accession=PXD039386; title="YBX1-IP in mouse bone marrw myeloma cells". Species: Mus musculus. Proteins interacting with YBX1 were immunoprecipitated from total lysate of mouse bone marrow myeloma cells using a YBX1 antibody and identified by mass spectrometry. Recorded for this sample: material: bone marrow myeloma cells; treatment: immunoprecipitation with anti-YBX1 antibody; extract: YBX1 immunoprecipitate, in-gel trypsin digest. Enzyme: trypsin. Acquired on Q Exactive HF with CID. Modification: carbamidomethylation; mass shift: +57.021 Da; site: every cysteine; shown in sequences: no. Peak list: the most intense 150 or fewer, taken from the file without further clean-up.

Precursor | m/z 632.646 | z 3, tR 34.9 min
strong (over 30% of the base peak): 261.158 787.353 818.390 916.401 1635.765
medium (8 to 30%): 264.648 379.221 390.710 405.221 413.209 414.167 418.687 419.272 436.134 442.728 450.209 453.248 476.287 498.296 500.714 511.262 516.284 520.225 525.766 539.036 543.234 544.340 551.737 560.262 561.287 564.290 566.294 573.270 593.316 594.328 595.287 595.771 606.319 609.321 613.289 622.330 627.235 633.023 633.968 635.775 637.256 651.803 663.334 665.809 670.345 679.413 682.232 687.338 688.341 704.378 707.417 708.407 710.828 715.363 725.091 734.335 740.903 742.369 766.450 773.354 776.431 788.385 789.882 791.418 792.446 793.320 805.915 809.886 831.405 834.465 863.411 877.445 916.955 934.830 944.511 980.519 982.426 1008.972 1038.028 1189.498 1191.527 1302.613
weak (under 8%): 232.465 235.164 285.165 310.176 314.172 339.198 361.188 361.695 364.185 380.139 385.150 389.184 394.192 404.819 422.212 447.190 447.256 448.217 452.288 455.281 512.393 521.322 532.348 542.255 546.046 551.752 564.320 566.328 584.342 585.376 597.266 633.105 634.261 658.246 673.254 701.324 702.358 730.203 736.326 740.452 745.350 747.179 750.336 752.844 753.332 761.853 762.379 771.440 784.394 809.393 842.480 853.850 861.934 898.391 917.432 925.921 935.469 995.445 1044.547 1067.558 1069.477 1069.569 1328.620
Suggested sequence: FLLGYLSWESSAEEHK
Confidence in the match: 0.99
Mods: none; Share of listed intensity explained: 32%; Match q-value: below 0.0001; Protein: TBC1 domain family member 17 (Tbc1d17, Q8BYH7); Location: 322-337; Protein's organism: Mus musculus; Measured neutral mass: 1894.916 Da; Order taken from the database: F1-L2, G4-Y5, E14-K16
Identified fragments:
1635.765	y14
818.390	y14++
787.353	y7
916.401	y8
261.158	b2
651.803	y11++
776.431	b7-H2O
413.209	y3
809.886	y14-NH3++
594.328	b5
1189.498	y10
595.287	y5-H2O
543.234	y9-NH3++
551.737	y9++
707.417	b6
679.413	a6
980.519	b8
1302.613	y11
613.289	y5
566.328	a5
898.391	y8-H2O
809.393	y14-H2O++
447.256	int LLGY
752.844	y13-H2O++
761.853	y13++
542.255	y4
753.332	y13-NH3++
364.185	int YLS